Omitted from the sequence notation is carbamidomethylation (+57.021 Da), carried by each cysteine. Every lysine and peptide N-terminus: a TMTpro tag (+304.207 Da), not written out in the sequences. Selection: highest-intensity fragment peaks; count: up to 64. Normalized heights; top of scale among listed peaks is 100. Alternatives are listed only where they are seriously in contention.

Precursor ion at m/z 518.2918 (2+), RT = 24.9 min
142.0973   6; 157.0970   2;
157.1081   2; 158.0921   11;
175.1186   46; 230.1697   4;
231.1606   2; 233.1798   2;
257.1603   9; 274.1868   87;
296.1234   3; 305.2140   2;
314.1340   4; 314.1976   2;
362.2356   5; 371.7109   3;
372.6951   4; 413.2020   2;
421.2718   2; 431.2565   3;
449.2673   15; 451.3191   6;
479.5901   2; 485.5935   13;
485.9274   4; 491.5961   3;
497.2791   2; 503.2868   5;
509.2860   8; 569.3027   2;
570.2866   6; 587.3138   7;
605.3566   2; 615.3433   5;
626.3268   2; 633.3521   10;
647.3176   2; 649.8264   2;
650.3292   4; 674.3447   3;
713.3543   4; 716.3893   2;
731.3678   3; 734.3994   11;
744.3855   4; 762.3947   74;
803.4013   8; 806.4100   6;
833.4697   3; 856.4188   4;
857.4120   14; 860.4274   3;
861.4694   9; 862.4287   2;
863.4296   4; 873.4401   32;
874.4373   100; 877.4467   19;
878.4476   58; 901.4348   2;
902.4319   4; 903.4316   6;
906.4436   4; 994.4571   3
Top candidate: GSPSEVR - firm, 98%
Chemical formula: C37[13C]7H75N11[15N]2O15
Calculated monoisotopic mass: 1034.5681 Da
Precursor mass error: +0.9 ppm
Intensity explained: 49%
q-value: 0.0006
Organism: Homo sapiens
Neutral mass: 1034.569 Da
Matched peaks: 157.1081 -> y1-H2O, 158.0921 -> y1-NH3, 175.1186 -> y1, 257.1603 -> y2-NH3, 274.1868 -> y2, 296.1234 -> int PSE-H2O, 305.2140 -> cleaved tag, 314.1340 -> int PSE, 362.2356 -> b1, 413.2020 -> int PSEV, 421.2718 -> a2, 431.2565 -> b2-H2O, 449.2673 -> b2, 509.2860 -> precursor-H2O²⁺, 569.3027 -> y5-H2O, 570.2866 -> y5-NH3, 587.3138 -> y5, 605.3566 -> a4, 615.3433 -> b4-H2O, 633.3521 -> b4, 674.3447 -> y6, 734.3994 -> a5, 744.3855 -> b5-H2O, 762.3947 -> b5, 833.4697 -> a6, 861.4694 -> b6

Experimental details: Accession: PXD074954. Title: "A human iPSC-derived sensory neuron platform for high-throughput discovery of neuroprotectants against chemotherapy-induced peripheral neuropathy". Taxon: Homo sapiens. The sample: run type: fraction series; extract: Fe-NTA phosphopeptide enrichment; fraction: 7. Digestion of the proteins employed trypsin. For these measurements the instrument was Orbitrap Ascend and fragmentation was done by HCD.